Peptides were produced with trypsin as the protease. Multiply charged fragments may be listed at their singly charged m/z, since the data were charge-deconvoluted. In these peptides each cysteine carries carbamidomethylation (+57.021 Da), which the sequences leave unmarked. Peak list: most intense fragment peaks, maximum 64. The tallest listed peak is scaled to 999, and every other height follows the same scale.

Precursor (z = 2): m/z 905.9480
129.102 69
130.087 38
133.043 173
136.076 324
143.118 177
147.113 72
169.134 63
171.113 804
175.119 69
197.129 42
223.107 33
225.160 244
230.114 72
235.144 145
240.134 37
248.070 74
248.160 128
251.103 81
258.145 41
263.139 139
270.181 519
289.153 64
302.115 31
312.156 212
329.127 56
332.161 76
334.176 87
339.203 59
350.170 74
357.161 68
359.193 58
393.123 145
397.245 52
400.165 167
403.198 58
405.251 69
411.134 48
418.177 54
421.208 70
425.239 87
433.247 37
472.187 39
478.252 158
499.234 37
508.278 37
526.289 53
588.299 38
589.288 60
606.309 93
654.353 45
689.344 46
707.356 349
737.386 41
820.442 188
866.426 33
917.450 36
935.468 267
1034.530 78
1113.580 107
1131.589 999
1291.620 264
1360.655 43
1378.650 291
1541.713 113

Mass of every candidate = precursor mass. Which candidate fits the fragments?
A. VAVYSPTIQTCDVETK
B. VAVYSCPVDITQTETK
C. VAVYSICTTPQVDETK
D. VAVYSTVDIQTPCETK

Candidate B.

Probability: 99%
Annotated peaks: 147.113 y1, 248.160 y2, 478.252 y4, 606.309 y5, 707.356 y6, 820.442 y7, 935.468 y8, 1034.530 y9, 1131.589 y10, 1291.620 y11, 1378.650 y12, 1541.713 y13, 171.113 b2, 270.181 b3, 433.247 b4, 129.102 y1-H2O, 130.087 y1-NH3, 359.193 y3-H2O, 588.299 y5-H2O, 589.288 y5-NH3, 689.344 y6-H2O, 917.450 y8-H2O, 1113.580 y10-H2O, 143.118 a2, 405.251 a4, 169.134 internal-PV-CO, 197.129 internal-PV, 223.107 internal-YS-CO, 230.114 internal-TQ, 235.144 internal-VY-CO, 248.070 internal-SC, 251.103 internal-YS, 263.139 internal-VY, 312.156 internal-PVD, 332.161 internal-VYS-H2O, 334.176 internal-AVY, 350.170 internal-VYS, 357.161 internal-CPV, 393.123 internal-YSC-H2O, 411.134 internal-YSC, 421.208 internal-AVYS, 425.239 internal-PVDI, 472.187 internal-CPVD, 526.289 internal-PVDIT, 133.043 C(cam) immonium, 136.076 Y immonium